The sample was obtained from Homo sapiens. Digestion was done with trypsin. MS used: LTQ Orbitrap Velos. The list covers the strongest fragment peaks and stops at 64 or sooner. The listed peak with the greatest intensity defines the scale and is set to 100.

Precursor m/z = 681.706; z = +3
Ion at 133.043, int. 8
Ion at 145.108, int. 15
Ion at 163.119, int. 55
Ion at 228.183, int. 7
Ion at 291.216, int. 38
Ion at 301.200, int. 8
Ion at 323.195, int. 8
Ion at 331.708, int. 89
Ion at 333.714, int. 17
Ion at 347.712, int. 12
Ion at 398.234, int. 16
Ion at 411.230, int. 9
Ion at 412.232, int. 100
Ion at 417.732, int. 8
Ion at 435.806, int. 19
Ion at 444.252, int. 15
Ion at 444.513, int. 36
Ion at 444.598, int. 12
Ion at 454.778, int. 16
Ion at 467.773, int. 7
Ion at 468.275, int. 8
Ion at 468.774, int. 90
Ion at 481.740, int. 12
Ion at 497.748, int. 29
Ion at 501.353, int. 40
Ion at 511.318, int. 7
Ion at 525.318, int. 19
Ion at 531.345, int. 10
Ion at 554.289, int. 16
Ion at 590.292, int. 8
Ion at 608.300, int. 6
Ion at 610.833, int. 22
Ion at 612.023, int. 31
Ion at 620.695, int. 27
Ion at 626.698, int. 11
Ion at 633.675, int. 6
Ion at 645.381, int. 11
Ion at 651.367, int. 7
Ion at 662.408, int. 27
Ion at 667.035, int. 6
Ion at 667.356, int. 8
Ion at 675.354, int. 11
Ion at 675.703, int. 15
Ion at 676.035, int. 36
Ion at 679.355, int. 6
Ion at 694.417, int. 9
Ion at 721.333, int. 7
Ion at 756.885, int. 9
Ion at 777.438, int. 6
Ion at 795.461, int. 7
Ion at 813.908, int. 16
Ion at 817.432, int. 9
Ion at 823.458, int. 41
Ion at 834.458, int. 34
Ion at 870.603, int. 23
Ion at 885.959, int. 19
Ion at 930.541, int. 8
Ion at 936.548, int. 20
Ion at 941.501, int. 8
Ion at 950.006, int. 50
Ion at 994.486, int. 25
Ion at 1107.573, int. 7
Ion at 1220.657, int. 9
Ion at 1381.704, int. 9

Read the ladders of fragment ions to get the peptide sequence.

For the precursor at m/z 681.706 in charge state 3+, the neutral mass is 2042.096 Da.

The y-ion series, read from the C-terminus, with a start of 19.018 (water plus a proton):
y1 291.216: +272.198 = K(+144.10)
y? 662.408: +371.192 = unidentified residues
y? 777.438: +115.030 = D
y? 834.458: +57.020 = G
y? 994.486: +160.028 = C(+57.02)
y? 1107.573: +113.087 = L/I
y? 1220.657: +113.084 = L/I
Between the last y ion and the whole peptide (MH+): 822.45 = unidentified residues

The b series is read from the N-terminus and starts from a proton (1.007):
b2 531.345: +530.338 = possibly K(+144.10) + N, after taking off the terminal +144.10 (order not shown)
b3 694.417: +163.072 = Y
b4 823.458: +129.041 = E
b5 936.548: +113.090 = L/I
b? 1381.704: +445.156 = unidentified residues

So far the sequence reads {530.338}YELLC(cam)GD{371.192}K(itraq4), with masses in place of the unread parts. Read L as L or I.

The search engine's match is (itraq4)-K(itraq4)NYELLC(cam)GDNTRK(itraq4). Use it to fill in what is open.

The gap of 530.338 is (itraq4)-K(itraq4)N, calculated 530.342.
The gap of 371.192 is NTR, calculated 371.192.
The whole peptide comes to 2042.094 Da, against 2042.096 measured.

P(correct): 0.99
Peak labels: 412.232 = b4++, 468.774 = b5++, 331.708 = y4++, 823.458 = b4+, 291.216 = y1+, 676.035 = prec-NH3+++, 834.458 = y6+, 497.748 = y7++, 662.408 = y4+, 994.486 = y7+, 610.833 = y9++, 936.548 = b5+, 525.318 = b6++, 554.289 = y8++, 813.908 = y12++, 145.108 = cleaved tag, 675.703 = prec-H2O+++, 347.712 = b3++, 645.381 = y4-NH3+, 675.354 = y10++, 531.345 = b2+, 756.885 = y11++, 1220.657 = y9+, 817.432 = y6-NH3+, 1381.704 = b9+, 694.417 = b3+, 417.732 = y6++, 323.195 = y4-NH3++, 133.043 = immonium C(cam), 1107.573 = y8+, 795.461 = a4+, 777.438 = y5+